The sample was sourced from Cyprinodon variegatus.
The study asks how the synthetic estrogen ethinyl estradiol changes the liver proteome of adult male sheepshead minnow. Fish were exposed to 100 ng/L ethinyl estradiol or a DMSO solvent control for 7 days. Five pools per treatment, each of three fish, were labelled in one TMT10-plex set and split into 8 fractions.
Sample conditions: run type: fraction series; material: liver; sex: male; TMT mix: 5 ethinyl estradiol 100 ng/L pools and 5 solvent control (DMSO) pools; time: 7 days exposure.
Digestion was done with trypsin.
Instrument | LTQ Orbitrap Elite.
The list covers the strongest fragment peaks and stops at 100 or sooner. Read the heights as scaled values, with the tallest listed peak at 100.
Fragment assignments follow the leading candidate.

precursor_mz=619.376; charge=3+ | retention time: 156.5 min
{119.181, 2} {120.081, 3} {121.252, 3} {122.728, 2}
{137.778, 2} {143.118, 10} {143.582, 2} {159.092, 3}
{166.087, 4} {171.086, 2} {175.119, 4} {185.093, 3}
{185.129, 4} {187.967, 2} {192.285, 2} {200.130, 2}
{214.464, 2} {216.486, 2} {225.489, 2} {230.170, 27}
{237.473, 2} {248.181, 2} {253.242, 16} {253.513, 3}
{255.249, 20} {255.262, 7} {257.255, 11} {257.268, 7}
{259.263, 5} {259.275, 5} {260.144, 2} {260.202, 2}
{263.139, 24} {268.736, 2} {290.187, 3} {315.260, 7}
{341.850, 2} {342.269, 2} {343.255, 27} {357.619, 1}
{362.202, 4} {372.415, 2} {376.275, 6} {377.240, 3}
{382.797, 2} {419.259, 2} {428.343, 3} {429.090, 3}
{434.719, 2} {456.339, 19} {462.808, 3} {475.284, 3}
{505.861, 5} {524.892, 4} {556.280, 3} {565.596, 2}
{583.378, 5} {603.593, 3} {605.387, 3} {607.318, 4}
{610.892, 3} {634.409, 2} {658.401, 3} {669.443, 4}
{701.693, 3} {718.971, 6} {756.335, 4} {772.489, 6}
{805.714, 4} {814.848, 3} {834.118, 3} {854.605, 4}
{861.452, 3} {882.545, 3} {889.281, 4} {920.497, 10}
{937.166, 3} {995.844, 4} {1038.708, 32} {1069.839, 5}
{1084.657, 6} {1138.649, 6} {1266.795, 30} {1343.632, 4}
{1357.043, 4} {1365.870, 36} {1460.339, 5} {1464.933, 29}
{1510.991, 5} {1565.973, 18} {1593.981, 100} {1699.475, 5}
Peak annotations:
166.087: y(1)
263.139: y(2)
343.255: b(1)
456.339: b(2)
1038.708: b(5)
1266.795: b(7)
1365.870: b(8)
1464.933: b(9)
1593.981: b(10)
315.260: a(1)
428.343: a(2)
556.280: int PMVVE
583.378: int PQK(+229.16)
120.081: Imm-F
230.170: tag ion
Sequence: (+229.16)-LIPQK(+229.16)PMVVEPF - confident
Modified residues: a TMT 6/10/11-plex tag on the N-terminus and a TMT 6/10/11-plex tag on K5 | Elemental formula: C83[13C]8H148N16[15N]2O20S | Matched intensity: 52% | Bonds covered: 8 of 11 | Peptide ends: one end was not made by the enzyme